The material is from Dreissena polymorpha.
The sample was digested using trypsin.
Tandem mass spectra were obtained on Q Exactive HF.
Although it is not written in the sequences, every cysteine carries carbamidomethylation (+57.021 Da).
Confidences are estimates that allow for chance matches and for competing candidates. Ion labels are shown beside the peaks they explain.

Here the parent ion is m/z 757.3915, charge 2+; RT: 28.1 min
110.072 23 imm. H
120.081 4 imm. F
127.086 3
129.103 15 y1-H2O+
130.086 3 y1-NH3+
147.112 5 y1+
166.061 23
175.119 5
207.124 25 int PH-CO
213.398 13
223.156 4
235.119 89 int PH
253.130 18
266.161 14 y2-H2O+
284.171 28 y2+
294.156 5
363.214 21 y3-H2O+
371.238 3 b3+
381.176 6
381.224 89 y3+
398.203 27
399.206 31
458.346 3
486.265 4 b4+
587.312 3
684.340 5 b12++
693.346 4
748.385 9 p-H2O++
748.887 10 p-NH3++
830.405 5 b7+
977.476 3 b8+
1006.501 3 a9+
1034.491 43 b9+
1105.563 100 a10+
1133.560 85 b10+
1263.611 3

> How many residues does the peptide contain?
The peptide has 13 residues.

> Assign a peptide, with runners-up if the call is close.
LTRDETNFGVPHK, 0.99